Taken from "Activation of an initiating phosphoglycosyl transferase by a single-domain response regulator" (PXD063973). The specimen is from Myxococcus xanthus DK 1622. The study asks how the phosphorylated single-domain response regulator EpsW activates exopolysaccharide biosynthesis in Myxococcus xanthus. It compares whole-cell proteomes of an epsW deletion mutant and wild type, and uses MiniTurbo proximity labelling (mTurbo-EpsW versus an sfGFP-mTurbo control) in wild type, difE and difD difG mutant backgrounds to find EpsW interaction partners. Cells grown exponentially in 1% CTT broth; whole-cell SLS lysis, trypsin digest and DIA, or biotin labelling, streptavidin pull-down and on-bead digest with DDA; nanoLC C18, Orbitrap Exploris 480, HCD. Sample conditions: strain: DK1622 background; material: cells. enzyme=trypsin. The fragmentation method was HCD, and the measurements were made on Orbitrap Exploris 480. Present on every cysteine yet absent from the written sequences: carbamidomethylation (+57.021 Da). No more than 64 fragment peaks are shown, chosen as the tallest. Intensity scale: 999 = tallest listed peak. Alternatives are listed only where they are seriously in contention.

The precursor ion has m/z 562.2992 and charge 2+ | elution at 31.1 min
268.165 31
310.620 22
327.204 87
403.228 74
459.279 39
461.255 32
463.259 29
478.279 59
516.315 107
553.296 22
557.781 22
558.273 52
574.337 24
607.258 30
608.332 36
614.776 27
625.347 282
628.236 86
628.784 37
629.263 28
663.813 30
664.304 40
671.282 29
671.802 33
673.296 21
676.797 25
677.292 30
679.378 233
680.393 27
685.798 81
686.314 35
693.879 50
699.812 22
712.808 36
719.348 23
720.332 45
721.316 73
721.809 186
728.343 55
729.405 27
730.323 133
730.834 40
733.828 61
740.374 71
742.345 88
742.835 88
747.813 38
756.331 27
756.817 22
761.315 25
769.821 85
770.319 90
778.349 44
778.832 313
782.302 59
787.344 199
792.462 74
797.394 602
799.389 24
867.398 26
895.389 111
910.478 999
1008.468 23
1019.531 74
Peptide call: NVLGDFGFVR
Assignment confidence: confident
Modifications: none; Formula: C52H78N14O14; Theoretical neutral mass: 1122.5822 Da; Intensity explained: 39%; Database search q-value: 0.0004; Specificity: one end was not made by the enzyme; Order taken from the database: N1-V2, G7-R10
Ions assigned: 327.204 = b3, 461.255 = y4-NH3, 478.279 = y4, 553.296 = precursor-H2O++, 625.347 = y5, 686.314 = b7-NH3, 740.374 = y6, 797.394 = y7, 910.478 = y8